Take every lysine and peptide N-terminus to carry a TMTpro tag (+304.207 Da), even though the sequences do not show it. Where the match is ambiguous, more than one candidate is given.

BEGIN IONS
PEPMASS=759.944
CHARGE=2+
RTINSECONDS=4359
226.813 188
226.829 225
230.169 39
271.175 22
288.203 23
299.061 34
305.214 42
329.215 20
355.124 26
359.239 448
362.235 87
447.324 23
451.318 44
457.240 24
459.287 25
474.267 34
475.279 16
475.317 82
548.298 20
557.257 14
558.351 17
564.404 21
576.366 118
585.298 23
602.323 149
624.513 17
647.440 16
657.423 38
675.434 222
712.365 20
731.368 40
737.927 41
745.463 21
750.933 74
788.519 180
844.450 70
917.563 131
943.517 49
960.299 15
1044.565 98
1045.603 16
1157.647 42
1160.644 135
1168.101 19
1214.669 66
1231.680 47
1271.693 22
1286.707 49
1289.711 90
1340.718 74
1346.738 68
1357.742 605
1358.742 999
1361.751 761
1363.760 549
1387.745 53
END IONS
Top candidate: GLTVIEQDALR
Certainty: 0.99
Formula: C60[13C]7H116N16[15N]2O21; Bonds covered: 9 of 10; Species: Bdellovibrio bacteriovorus; Precursor neutral mass: 1517.873 Da; Order taken from the database: L10-R11
Identified fragments:
359.239 → y3
675.434 → b4
788.519 → b5
602.323 → y5
1160.644 → b8
917.563 → b6
576.366 → b3
1044.565 → y9
362.235 → b1
475.317 → b2
750.933 → parent-H2O++
844.450 → y7
943.517 → y8
1231.680 → b9
305.214 → tag ion
1157.647 → y10
731.368 → y6
657.423 → b4-H2O
474.267 → y4
457.240 → y4-NH3
447.324 → a2
585.298 → y5-NH3
288.203 → y2
271.175 → y2-NH3
558.351 → b3-H2O
647.440 → a4

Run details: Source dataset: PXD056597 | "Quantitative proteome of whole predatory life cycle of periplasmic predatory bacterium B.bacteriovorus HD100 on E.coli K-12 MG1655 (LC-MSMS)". Sample source (organism): Bdellovibrio bacteriovorus HD100. Sample conditions: strain: HD100 and K-12 MG1655; material: cell pellet; genotype: wild type; medium: Ca/HEPES buffer. Proteolysis: trypsin. The peptides were measured on Orbitrap Fusion Lumos.